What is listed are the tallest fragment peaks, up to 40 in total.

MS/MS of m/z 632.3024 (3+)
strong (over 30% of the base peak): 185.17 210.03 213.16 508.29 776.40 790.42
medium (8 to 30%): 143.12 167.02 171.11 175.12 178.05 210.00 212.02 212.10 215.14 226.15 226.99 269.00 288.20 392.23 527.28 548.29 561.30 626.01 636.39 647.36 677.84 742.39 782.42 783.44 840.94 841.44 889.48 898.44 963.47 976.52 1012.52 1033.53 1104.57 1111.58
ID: VAC(cam)DQAEEFVESVKQR (60%)
Measured neutral mass: 1893.885 Da
Identified fragments: 175.12 y1 | 561.30 y9++ | 171.11 b2 | 1104.57 y9-NH3 | 143.12 a2

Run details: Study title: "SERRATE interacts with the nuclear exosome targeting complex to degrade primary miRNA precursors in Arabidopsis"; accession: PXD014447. Sample: Arabidopsis thaliana. enzyme=trypsin. Instrument of acquisition: Q Exactive.